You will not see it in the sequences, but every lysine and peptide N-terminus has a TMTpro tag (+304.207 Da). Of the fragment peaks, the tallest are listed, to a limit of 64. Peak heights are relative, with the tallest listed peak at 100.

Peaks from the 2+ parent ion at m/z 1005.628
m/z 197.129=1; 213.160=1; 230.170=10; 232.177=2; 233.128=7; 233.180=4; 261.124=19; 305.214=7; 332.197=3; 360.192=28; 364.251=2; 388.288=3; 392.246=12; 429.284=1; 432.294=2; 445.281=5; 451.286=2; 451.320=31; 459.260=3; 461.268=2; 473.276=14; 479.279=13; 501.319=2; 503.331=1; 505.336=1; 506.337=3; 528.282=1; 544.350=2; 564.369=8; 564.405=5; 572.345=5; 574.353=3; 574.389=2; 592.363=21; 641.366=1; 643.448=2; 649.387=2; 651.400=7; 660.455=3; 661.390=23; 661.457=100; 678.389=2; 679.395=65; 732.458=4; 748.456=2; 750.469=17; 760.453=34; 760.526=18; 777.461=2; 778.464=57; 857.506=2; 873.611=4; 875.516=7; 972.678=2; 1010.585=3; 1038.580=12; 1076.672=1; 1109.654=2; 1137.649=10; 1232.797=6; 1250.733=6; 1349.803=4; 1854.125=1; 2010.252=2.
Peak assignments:
mz,ion
197.129,internal-VP
213.160,internal-VI
233.128,internal-PY-28
261.124,internal-PY
305.214,whole tag
360.192,internal-VPY
364.251,a1
392.246,b1
451.286,a2
451.320,y1
459.260,internal-VPYV
461.268,b2-18
473.276,internal-PYVI
479.279,b2
564.369,a3
564.405,y2
572.345,internal-PYVIV
574.353,b3-18
592.363,b3
643.448,y3-18
651.400,a4
661.390,b4-18
661.457,y3
679.395,b4
750.469,a5
760.453,b5-18
760.526,y4
778.464,b5
857.506,b6-18
873.611,y5
875.516,b6
972.678,y6
1010.585,a7
1038.580,b7
1109.654,a8
1137.649,b8
1232.797,y8
1250.733,b9
1349.803,b10
2010.252,precursor
Match: SSLSVPYVIVPLK
Match confidence: 99%
Share of listed intensity explained: 90% | From protein: Complement C3 (C3, P01024) | Taxon: Homo sapiens | Residues whose order the peaks leave open: none

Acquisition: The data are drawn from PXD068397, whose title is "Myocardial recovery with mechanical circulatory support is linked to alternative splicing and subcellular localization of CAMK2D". The sample was taken from Homo sapiens. The digestion used trypsin. The measurements were made on Q Exactive HF-X. Fragments with a clear isotope pattern were recalculated as singly charged ions.